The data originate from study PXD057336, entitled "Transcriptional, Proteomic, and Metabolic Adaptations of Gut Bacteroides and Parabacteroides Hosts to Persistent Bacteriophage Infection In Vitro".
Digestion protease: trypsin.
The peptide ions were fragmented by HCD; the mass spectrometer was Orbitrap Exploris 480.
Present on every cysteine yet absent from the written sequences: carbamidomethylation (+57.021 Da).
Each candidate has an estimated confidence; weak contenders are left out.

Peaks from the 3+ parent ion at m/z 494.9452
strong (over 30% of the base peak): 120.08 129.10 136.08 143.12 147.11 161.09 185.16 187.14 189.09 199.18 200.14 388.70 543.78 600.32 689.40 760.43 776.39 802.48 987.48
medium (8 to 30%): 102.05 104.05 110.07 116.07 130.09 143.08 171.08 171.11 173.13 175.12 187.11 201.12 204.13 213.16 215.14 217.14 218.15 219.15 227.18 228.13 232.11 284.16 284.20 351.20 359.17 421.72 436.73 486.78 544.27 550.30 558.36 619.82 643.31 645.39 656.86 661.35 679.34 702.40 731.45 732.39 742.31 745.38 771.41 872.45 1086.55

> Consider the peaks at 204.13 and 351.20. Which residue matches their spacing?
A gap of 147.07 fits phenylalanine (F), residue mass 147.07.

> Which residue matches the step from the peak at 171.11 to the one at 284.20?
The peaks are 113.09 apart, matching leucine or isoleucine (L/I) with residue mass 113.08.

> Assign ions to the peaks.
102.05 = imm E, 120.08 = imm F, 129.10 = y1-H2O, 130.09 = y1-NH3, 136.08 = imm Y, 143.12 = a2, 147.11 = y1, 171.11 = b2, 187.11 = y2-NH3, 204.13 = y2, 232.11 = y4-NH3++, 284.20 = b3, 351.20 = y3, 436.73 = y7++, 543.78 = y9++, 600.32 = y10++, 643.31 = y5, 656.86 = y11++, 771.41 = y6, 872.45 = y7, 987.48 = y8, 1086.55 = y9

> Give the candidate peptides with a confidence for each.
GLILVDTKYEFGK
Certainty: 99%

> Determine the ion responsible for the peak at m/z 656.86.
m/z 656.86 is due to y11++, that is, the last 11 residues (ILVDTKYEFGK), charge 2+.